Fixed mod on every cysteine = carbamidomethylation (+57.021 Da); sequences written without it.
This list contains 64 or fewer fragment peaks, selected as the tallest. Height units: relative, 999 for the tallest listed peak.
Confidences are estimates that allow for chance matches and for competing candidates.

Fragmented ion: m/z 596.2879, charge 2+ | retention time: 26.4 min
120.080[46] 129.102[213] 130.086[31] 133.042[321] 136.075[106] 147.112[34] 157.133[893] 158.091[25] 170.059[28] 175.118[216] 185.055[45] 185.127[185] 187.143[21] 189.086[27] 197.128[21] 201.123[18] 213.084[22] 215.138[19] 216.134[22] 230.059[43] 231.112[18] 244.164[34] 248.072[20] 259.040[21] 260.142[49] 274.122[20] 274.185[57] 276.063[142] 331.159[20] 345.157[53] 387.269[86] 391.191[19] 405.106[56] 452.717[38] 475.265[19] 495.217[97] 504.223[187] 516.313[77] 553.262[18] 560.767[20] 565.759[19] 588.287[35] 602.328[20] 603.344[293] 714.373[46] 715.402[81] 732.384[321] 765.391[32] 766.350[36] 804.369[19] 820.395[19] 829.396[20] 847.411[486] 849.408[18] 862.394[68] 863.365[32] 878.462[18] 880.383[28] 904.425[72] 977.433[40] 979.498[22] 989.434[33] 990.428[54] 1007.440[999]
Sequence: AICDESELVR
How sure: confident
Modified residues: only the fixed ones
Mass error: +0.9 ppm
Intensity explained: 75%
Backbone bonds with an ion: 9 of 9
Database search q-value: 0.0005
Precursor neutral mass: 1190.561 Da
Ion assignments: 175.118 = y1; 274.185 = y2; 387.269 = y3; 516.313 = y4; 603.344 = y5; 732.384 = y6; 847.411 = y7; 1007.440 = y8; 504.223 = y8^2; 560.767 = y9^2; 185.127 = b2; 345.157 = b3; 158.091 = y1-NH3; 714.373 = y6-H2O; 829.396 = y7-H2O; 989.434 = y8-H2O; 495.217 = y8-H2O^2; 157.133 = a2; 274.122 = internal IC; 276.063 = internal CD; 405.106 = internal CDE; 133.042 = imm. C(cam)

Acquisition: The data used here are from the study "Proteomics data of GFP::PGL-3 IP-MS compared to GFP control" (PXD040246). Sample origin: Caenorhabditis elegans. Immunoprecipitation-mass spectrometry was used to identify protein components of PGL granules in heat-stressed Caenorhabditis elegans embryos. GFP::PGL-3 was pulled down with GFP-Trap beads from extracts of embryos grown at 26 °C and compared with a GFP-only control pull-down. Sample conditions: material: embryos; treatment: heat stress (26 °C); extract: GFP-Trap immunoprecipitation. Enzyme: trypsin. Instrument and fragmentation method: Orbitrap Exploris 480, HCD.